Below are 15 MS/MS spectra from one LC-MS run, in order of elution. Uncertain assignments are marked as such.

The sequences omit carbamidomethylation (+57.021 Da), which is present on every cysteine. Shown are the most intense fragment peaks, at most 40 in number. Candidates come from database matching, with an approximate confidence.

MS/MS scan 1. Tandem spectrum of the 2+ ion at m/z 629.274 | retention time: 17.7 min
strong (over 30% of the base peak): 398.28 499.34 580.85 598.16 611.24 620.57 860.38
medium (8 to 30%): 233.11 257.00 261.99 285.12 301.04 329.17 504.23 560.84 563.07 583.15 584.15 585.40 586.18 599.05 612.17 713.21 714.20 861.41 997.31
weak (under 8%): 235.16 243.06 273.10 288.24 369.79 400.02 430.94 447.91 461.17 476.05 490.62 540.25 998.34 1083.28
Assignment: PYHFDHNGDR [almost certain, 99%]
Modified residues: none
Protein: Sulfite reductase [NADPH] hemoprotein beta-component (cysI, O32213)
Location: 336-345
Species: Bacillus subtilis
Residues whose order the peaks leave open: N7-D9
Peaks accounted for: 233.11 is a2 | 243.06 is b2-H2O | 273.10 is y2-NH3 | 329.17 is y3-H2O | 398.28 is b3 | 461.17 is y4 | 499.34 is y8^2+ | 580.85 is y9^2+ | 598.16 is y5 | 599.05 is y5 isotope | 620.57 is parent-H2O^2+ | 713.21 is y6 | 714.20 is y6 isotope | 860.38 is y7 | 861.41 is y7 isotope | 997.31 is y8 | 998.34 is y8 isotope | 1083.28 is b9

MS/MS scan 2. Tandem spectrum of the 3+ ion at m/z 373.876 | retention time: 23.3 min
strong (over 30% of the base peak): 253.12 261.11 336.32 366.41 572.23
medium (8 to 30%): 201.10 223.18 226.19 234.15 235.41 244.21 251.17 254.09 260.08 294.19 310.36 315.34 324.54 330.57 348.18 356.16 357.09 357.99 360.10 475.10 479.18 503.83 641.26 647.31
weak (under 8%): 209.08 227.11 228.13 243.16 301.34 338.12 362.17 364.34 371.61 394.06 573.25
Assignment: LHDIPT[-18.0106]TVNK [about even, 50%]; or LHDIPTT[-18.0106]VNK [less likely, 35%]
Protein: Orotidine 5'-phosphate decarboxylase (pyrF, P25971)
Location: 63-72
Species: Bacillus subtilis
Peaks accounted for (best match): 223.18 is a2 | 243.16 is y2-H2O | 251.17 is b2 | 261.11 is y2 | 336.32 is y9^3+ | 338.12 is a3 | 348.18 is b3-H2O | 360.10 is y3 | 371.61 is b7-H2O^2+ | 479.18 is b4 | 503.83 is y9^2+ | 641.26 is y6

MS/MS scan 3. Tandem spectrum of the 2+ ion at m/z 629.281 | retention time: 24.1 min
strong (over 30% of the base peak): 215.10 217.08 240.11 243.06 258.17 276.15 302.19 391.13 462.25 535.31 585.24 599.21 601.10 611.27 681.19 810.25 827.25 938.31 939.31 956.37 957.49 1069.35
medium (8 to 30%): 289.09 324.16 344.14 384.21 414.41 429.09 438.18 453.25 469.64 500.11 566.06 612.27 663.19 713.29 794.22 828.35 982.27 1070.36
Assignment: GMIENNHADEK [almost certain, 99%]
Modified residues: none
Protein: Probable inactive metalloprotease YmfF (ymfF, O31764)
Location: 232-242
Species: Bacillus subtilis
Termini: one end was not made by the enzyme
Residues whose order the peaks leave open: G1-M2, E10-K11
Peaks accounted for: 276.15 is y2 | 302.19 is b3 | 391.13 is y3 | 414.41 is y7^2+ | 462.25 is y4 | 469.64 is y8-H2O^2+ | 535.31 is y9^2+ | 599.21 is y5 | 713.29 is y6 | 827.25 is y7 | 828.35 is y7 isotope | 956.37 is y8 | 957.49 is y8 isotope | 982.27 is b9 | 1069.35 is y9 | 1070.36 is y9 isotope

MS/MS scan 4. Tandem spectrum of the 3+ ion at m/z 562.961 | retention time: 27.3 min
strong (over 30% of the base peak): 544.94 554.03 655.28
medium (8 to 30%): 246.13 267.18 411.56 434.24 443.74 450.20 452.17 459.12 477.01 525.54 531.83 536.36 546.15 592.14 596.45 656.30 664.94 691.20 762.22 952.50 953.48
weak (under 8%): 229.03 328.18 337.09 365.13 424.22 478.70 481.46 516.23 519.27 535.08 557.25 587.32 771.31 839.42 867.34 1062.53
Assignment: MNIHEYQGK[+70.0419]EVLR [about even, 50%]
Peaks accounted for: 229.03 is b2-NH3 | 246.13 is b2 | 434.24 is b10^3+ | 443.74 is y10^3+ | 459.12 is b7^2+ | 481.46 is y11^3+ | 516.23 is y4 | 531.83 is y8^2+ | 557.25 is parent-H2O^3+ | 587.32 is y9-H2O^2+ | 596.45 is y9^2+ | 664.94 is y10^2+ | 1062.53 is y8

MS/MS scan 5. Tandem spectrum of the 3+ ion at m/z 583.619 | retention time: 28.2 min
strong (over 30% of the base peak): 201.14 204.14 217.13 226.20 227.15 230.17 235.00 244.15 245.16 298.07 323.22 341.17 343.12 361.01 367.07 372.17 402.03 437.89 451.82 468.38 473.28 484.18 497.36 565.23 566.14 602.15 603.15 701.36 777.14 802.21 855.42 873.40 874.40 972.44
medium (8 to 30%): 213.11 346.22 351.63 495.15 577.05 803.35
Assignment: FSE[-18.0106]ACAEVATVETKPK [less likely, 35%]; or FS[-18.0106]EACAEVATVETKPK [less likely, 25%]; or FSEACAE[-18.0106]VATVETKPK [less likely, 25%]
Protein: Translation initiation factor IF-3 (infC, P55872)
Location: 141-156
Species: Bacillus subtilis
Peaks accounted for (best match): 235.00 is b2 | 244.15 is y2 | 346.22 is b3 | 351.63 is y6^2+ | 372.17 is y3 | 473.28 is y4 | 577.05 is b5 | 602.15 is y5 | 701.36 is y6 | 777.14 is b7 | 802.21 is y7 or b15^2+ | 873.40 is y8 | 874.40 is y8 isotope | 972.44 is y9

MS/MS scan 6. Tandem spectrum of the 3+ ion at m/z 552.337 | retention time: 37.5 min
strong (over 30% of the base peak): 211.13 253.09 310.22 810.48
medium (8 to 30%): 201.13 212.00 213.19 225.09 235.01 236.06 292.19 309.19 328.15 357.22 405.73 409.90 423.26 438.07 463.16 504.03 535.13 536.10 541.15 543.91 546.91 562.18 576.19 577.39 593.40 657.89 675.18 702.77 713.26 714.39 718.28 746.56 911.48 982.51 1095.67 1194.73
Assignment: no peptide assigned

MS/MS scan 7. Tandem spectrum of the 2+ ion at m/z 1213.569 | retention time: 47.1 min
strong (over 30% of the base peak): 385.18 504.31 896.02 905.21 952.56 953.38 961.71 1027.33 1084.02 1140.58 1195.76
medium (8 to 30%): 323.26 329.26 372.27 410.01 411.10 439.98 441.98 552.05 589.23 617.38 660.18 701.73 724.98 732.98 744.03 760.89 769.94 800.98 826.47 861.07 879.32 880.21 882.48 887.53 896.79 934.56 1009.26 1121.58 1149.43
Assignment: ANHSCGHDSHMTMALGTLMLLK picked at isotope +1 [less likely, 20%]; or AN[+0.9840]HSCGHDSHMTMALGTLMLLK [less likely, 5%]
Peaks accounted for (best match): 323.26 is b3 | 410.01 is b4 | 504.31 is y4 | 552.05 is b5-H2O | 617.38 is y5 | 879.32 is b8 | 905.21 is b17^2+ | 961.71 is b18^2+

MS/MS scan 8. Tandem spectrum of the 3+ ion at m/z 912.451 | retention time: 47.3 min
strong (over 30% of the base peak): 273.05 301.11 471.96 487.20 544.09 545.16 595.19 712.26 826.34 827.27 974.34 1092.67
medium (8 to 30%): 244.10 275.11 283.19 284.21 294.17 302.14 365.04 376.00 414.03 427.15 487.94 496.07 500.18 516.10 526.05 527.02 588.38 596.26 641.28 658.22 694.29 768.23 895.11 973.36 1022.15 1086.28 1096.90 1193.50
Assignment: HYGGEPANFLDVGGGATAEK[+70.0419]VTEAFK [highly likely, 85%]
Modified residues: butyrylation on K20
Protein: Succinate--CoA ligase [ADP-forming] subunit beta (sucC, P80886)
Location: 278-303
Species: Bacillus subtilis
Residues whose order the peaks leave open: H1-Y2, G3-E5, L10-D11, V12-A16, A18-K20, T22-E23, F25-K26
Peaks accounted for: 273.05 is a2 | 294.17 is y2 | 301.11 is b2 | 365.04 is y3 | 487.20 is b9^2+ | 544.09 is b5 | 545.16 is b5 isotope | 588.38 is y17^3+ or y10-H2O^2+ | 595.19 is y5 | 641.28 is b6 | 694.29 is y6 | 712.26 is b7 | 768.23 is y15^2+ | 826.34 is b8 | 827.27 is b8 isotope | 973.36 is b9 | 1092.67 is y9 | 1096.90 is y21^2+ | 1193.50 is y10

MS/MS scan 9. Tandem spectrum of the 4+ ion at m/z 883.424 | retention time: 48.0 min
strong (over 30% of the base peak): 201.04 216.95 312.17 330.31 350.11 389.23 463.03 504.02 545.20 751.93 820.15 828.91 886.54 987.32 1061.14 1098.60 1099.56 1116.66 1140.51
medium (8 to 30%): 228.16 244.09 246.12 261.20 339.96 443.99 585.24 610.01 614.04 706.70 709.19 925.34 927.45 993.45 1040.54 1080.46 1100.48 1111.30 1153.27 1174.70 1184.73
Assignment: LSEMNPDHIFVQFSDDENADKPDALK[+70.0419]DLEK [less likely, 35%]
Peaks accounted for: 201.04 is b2 | 312.17 is b3-H2O | 330.31 is b3 | 389.23 is y3 | 443.99 is y7^2+ | 463.03 is b8^2+ | 504.02 is y4 | 614.04 is y10^2+ | 706.70 is b12^2+ or y12^2+ | 886.54 is y7 | 987.32 is y17^2+ | 1098.60 is y9 | 1099.56 is y9 isotope | 1153.27 is b20^2+ | 1184.73 is b10

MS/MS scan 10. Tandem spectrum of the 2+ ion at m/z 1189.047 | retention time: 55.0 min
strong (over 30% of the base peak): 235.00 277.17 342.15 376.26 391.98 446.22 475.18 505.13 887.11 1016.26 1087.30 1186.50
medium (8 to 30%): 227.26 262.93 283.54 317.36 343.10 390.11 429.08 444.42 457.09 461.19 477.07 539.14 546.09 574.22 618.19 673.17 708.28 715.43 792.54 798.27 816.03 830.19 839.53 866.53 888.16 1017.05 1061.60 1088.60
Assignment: ILDFEPTFEVVAEGDD[-18.0106]GDEAAR [about even, 50%]; or ILDFEPTFEVVAEGDDGD[-18.0106]EAAR [less likely, 30%]; or ILDFEPTFEVVAEGD[-18.0106]DGDEAAR [less likely, 5%]
Protein: Transcriptional regulatory protein DegU (degU, P13800)
Location: 22-43
Species: Bacillus subtilis
Peaks accounted for (best match): 227.26 is b2 | 317.36 is y3 | 342.15 is b3 | 429.08 is y4-NH3 | 446.22 is y4 | 461.19 is a4 | 618.19 is y6 or b5 | 715.43 is b6 or y7 | 798.27 is b7-H2O | 830.19 is y8 | 887.11 is y9 | 888.16 is y9 isotope | 1016.26 is y10 | 1087.30 is y11 | 1186.50 is y12

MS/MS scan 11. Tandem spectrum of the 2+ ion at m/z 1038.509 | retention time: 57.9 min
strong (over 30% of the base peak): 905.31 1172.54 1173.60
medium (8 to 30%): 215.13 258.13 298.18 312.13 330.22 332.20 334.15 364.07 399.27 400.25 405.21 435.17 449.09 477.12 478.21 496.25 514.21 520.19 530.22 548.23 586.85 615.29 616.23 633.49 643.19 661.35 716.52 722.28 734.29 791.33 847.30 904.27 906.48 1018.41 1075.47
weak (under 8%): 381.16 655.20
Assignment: ALLTDFWGPGLNS[-18.0106]GPYEEK [more likely than not, 80%]; or ALLTDFWGPGLNSGPYEE[-18.0106]K [less likely, 5%]
Protein: Isochorismatase (dhbB, P45743)
Location: 89-107
Species: Bacillus subtilis
Peaks accounted for (best match): 258.13 is y2-H2O | 298.18 is b3 | 381.16 is b4-H2O | 399.27 is b4 | 405.21 is y3 | 496.25 is b5-H2O | 514.21 is b5 | 586.85 is y11^2+ | 615.29 is y12^2+ | 661.35 is b6 | 722.28 is y6 | 791.33 is y7 | 847.30 is b7 | 905.31 is y8 | 906.48 is y8 isotope | 1018.41 is y9 | 1075.47 is y10 | 1172.54 is y11 | 1173.60 is y11 isotope

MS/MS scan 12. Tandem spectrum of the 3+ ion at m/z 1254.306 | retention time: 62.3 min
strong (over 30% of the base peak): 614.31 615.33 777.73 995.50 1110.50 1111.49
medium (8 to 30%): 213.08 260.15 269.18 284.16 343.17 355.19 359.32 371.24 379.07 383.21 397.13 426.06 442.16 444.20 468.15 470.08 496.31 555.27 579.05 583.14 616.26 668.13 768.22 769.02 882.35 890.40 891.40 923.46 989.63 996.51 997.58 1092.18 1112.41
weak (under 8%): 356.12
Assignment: HMQN[+0.9840]GVTLIDPMNTYISPDAVIGSDTVIYPGTVIK [more likely than not, 80%]
Peaks accounted for: 260.15 is y2 | 269.18 is b2 | 359.32 is y3 | 379.07 is b3-H2O | 397.13 is b3 | 442.16 is y4-H2O or b8^2+ | 614.31 is y6 | 615.33 is y6 isotope | 668.13 is b6 | 777.73 is b14^2+ or y7 | 882.35 is b8 | 890.40 is y8 | 923.46 is y18^2+ | 989.63 is y9 | 995.50 is b9 | 996.51 is b9 isotope | 1110.50 is b10 | 1111.49 is b10 isotope

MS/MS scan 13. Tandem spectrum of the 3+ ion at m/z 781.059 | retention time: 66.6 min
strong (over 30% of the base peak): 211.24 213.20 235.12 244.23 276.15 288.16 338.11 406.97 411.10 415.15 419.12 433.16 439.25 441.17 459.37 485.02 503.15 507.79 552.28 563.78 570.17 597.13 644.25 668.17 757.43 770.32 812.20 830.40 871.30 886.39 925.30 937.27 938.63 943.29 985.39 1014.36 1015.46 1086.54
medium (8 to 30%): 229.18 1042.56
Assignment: TTGN[+0.9840]GAPTELAIDDITSLHPLGF [more likely than not, 80%]
Peaks accounted for: 415.15 is y4-H2O | 433.16 is y4 | 503.15 is b6 | 507.79 is b11^2+ | 570.17 is y5 | 770.32 is y7 | 871.30 is y8 or y16^2+ | 886.39 is b18^2+ | 925.30 is b10-H2O | 943.29 is b10 | 1014.36 is b11

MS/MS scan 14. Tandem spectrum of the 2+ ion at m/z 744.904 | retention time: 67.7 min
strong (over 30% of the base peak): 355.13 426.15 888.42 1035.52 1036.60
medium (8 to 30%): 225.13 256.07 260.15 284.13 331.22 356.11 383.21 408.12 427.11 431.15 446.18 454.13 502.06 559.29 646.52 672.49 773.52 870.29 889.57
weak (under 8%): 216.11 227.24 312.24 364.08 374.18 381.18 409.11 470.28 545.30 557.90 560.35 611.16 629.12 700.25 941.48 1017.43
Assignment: AVD[-18.0106]SVFDTILDALK [about even, 55%]; or AVDS[-18.0106]VFDTILDALK [less likely, 30%]
Protein: DNA-binding protein HU 1 (hbs, P08821)
Location: 24-37
Species: Bacillus subtilis
Peaks accounted for (best match): 260.15 is y2 | 331.22 is y3 | 355.13 is b4 | 356.11 is b4 isotope | 426.15 is a5 | 446.18 is y4 | 454.13 is b5 | 559.29 is y5 | 560.35 is y5 isotope | 672.49 is y6 | 773.52 is y7 | 888.42 is y8 | 889.57 is y8 isotope | 1017.43 is y9-H2O | 1035.52 is y9 | 1036.60 is y9 isotope

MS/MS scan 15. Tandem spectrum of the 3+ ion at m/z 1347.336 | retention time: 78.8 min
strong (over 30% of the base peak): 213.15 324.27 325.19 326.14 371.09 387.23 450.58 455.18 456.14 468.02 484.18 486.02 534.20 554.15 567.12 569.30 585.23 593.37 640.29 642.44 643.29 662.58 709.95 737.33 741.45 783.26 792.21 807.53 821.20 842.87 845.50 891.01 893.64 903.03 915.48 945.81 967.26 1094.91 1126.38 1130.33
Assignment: VLGTDVSETLM[+15.9949]VGDNYATDIMAGINAGMDTLLVHTGVTK picked at isotope +1 [less likely, 25%]; or VLGTDVSETLMVGDNYATDIMAGINAGM[+15.9949]DTLLVHTGVTK picked at isotope +1 [less likely, 20%]; or VLGTDVSETLMVGDNYATDIM[+15.9949]AGINAGMDTLLVHTGVTK picked at isotope +1 [less likely, 15%]
Peaks accounted for (best match): 213.15 is b2 | 371.09 is b4 | 486.02 is b5 | 585.23 is b6 | 642.44 is y6 | 643.29 is y6 isotope | 741.45 is y7

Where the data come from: The sample was prepared from Bacillus subtilis subsp. subtilis NCIB 3610 = ATCC 6051 = DSM 10. Sample conditions: strain: NCIB 3610; material: pellicle biofilm cells; time: 28 h. Proteolysis: trypsin. The fragmentation method was HCD. Fragment m/z values are accurate only to about 0.5.